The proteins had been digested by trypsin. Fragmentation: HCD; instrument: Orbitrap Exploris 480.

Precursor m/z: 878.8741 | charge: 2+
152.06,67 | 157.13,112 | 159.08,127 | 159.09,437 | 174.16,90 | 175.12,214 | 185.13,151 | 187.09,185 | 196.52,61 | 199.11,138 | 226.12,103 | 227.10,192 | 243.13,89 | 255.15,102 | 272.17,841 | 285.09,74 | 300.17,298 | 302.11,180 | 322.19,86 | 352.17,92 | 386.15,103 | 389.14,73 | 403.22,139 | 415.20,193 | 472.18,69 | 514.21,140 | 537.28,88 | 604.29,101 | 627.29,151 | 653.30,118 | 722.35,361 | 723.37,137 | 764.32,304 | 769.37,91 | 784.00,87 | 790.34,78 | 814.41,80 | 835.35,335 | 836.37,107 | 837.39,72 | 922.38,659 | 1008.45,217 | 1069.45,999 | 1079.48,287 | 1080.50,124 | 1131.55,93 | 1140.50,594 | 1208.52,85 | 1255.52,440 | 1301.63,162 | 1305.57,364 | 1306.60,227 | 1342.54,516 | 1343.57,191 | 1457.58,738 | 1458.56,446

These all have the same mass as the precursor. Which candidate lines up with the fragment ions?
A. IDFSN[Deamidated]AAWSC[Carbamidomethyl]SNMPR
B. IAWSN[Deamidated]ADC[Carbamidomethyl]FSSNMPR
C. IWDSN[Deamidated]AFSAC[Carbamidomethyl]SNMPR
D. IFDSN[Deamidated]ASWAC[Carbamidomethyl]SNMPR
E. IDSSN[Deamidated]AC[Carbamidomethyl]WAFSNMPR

C, i.e. IWDSN[Deamidated]AFSAC[Carbamidomethyl]SNMPR. The number of matched b and y ions is 5 for A, 5 for B, 14 for C, 7 for D and 5 for E.

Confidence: secure, 99%
Peak assignments: 159.08 is internal SA; 159.09 is imm W; 175.12 is y1; 255.15 is y2-17; 272.17 is y2; 300.17 is b2; 302.11 is internal WD; 403.22 is y3; 415.20 is b3; 604.29 is y5; 764.32 is y6; 835.35 is b7; 922.38 is b8; 1069.45 is y9; 1140.50 is y10; 1255.52 is y11; 1342.54 is y12; 1457.58 is y13